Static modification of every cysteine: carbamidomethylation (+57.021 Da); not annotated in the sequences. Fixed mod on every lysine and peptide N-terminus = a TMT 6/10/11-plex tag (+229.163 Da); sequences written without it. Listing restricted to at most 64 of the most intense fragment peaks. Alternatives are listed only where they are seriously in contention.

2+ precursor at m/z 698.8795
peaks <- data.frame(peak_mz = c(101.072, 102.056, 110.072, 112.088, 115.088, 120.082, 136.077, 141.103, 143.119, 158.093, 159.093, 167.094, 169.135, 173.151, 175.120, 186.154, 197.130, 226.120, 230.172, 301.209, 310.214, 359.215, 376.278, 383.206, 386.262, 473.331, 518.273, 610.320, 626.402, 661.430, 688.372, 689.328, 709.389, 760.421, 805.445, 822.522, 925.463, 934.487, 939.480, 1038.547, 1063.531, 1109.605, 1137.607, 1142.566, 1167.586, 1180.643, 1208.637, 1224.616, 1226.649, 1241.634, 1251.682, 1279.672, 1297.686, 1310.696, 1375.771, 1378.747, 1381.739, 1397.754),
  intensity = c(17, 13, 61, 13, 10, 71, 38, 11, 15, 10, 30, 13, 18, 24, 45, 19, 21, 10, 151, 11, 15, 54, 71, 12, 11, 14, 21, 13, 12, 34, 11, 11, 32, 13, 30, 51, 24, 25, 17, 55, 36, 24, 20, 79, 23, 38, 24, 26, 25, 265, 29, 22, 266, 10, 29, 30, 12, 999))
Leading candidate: unidentified
Measured neutral mass: 1395.744 Da

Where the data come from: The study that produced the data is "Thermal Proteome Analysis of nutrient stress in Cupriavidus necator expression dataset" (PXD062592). This sample is of Cupriavidus necator H16 origin. Sample details: strain: H16; material: cells. Digested with trypsin. The data come from Q Exactive. Fragments with a clear isotope pattern were recalculated as singly charged ions.